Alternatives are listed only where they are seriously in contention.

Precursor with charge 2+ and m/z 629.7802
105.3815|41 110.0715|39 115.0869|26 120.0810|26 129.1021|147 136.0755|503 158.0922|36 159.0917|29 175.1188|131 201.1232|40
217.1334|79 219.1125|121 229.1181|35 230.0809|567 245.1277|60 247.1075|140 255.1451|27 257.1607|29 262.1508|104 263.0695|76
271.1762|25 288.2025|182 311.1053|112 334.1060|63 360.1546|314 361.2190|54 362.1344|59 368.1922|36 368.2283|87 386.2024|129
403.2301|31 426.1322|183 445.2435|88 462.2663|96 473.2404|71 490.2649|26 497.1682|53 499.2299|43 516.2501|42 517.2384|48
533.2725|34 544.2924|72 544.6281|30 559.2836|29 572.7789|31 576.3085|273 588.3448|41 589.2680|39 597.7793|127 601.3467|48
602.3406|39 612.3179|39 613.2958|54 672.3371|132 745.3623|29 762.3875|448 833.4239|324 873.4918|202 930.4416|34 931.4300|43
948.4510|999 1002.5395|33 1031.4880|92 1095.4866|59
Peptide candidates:
1) YM(ox)DAWNTVSR, 99%
Modified residues: oxidation on M2; Elemental formula: C54H79N15O18S; Monoisotopic mass: 1257.5448 Da; Precursor mass error: +0.8 ppm; Intensity explained: 58%; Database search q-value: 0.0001; Source protein: Mitochondrial import inner membrane translocase subunit Tim13 (TIMM13, Q9Y5L4); Observed mass: 1257.546 Da; Order not shown by the fragments: none
Peak labels:
| m/z | ion |
|---|---|
| 136.0755 | Imm-Y |
| 158.0922 | y1-NH3 |
| 159.0917 | Imm-W |
| 175.1188 | y1 |
| 201.1232 | int(TV) |
| 247.1075 | b2-CH4SO |
| 262.1508 | y2 |
| 263.0695 | int(M(ox)D) |
| 311.1053 | b2 |
| 334.1060 | int(M(ox)DA) |
| 361.2190 | y3 |
| 362.1344 | b3-CH4SO |
| 426.1322 | b3 |
| 445.2435 | y4-NH3 |
| 462.2663 | y4 |
| 497.1682 | b4 |
| 559.2836 | y5-NH3 |
| 576.3085 | y5 |
| 597.7793 | precursor-CH4SO++ |
| 745.3623 | y6-NH3 |
| 762.3875 | y6 |
| 833.4239 | y7 |
| 930.4416 | y8-H2O |
| 931.4300 | y8-NH3 |
| 948.4510 | y8 |
| 1031.4880 | y9-CH4SO |
| 1095.4866 | y9 |

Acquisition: The specimen is from Homo sapiens. Sample details: material: right atrium biopsy; clinical group: mitral valve regurgitation; fraction: 9. The sample was digested using trypsin. The mass spectrometer used was Q Exactive, with HCD as the fragmentation method.